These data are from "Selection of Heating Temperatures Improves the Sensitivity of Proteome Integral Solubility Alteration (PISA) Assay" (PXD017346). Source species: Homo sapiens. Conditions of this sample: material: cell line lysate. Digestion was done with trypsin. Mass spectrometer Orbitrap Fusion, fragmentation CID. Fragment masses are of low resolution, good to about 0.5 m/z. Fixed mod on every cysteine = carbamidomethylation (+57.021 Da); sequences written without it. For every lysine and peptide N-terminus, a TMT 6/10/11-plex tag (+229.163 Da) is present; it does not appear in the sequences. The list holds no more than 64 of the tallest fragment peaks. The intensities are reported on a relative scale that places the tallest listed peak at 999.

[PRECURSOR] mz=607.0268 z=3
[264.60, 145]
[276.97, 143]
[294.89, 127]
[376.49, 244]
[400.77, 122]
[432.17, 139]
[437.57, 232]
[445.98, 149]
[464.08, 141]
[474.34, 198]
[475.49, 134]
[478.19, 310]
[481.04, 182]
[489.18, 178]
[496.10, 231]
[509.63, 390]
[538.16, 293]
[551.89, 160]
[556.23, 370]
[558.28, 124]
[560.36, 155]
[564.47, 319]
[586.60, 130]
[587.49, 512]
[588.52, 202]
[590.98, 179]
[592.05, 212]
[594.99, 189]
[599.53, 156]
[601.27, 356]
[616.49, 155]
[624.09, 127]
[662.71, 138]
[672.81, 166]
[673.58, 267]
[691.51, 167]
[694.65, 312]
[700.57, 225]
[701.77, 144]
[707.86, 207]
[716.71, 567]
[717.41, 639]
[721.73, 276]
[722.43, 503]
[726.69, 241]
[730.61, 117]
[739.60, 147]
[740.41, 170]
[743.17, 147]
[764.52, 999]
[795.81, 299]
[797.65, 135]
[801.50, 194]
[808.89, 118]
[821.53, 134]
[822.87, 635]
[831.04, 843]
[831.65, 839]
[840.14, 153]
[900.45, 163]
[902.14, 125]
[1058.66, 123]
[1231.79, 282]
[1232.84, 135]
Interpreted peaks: y4 (474.34), y5 +L (587.49), y6 +I (700.57), y7 +T (801.50), y11 (1231.79), y11^2 (616.49), y12^2 +R (694.65), b2 +SD (432.17), b7^2 (509.63), b10^2 +TIL (673.58), b11^2 +S (716.71), b13^2 +LV (822.87), b12-H2O^2 (764.52), b8^2 or a3 (560.36), precursor-H2O^3 (601.27)
ID: SDRPAYVTILSLVR
Estimated confidence: 99%
Modified residues: only the fixed ones; Calculated mass: 1818.0566 Da; Mass error: +1.1 ppm; Intensity explained: 33%; Cleavages seen: 8 of 13; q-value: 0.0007; Protein: Nuclear factor related to kappa-B-binding protein (NFRKB, Q6P4R8); Residues: 571-584; Observed mass: 1818.059 Da